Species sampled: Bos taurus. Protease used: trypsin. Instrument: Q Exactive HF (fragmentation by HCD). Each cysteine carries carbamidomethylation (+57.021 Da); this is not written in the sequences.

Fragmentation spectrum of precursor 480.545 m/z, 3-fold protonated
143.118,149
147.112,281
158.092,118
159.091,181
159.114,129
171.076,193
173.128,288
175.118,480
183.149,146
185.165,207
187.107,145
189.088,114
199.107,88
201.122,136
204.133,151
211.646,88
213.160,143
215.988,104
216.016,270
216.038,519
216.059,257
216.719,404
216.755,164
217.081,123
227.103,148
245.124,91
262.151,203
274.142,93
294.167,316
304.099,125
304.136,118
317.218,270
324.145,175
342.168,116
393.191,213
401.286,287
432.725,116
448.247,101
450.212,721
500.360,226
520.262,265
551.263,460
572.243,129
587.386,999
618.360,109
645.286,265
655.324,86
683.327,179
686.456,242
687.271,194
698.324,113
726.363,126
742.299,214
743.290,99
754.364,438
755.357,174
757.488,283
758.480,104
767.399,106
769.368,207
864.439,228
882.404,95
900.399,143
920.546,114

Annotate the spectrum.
[(158.092, "y1-NH3"), (159.091, "immonium W"), (175.118, "y1"), (189.088, "a2"), (217.081, "b2"), (245.124, "y2-NH3"), (262.151, "y2"), (393.191, "y3"), (450.212, "y4"), (551.263, "y5"), (698.324, "y6"), (742.299, "b6"), (769.368, "y7"), (882.404, "y8-H2O"), (900.399, "y8")]

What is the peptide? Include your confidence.
TDWHMAFTGMSR (0.99)
Further peaks fit a co-eluting peptide: RHPEYAVSVLLR [z=3] - b2 294.167, y3 401.286, b4 520.262, y5 587.386, b5 683.327, y6 686.456, b6 754.364, y7 757.488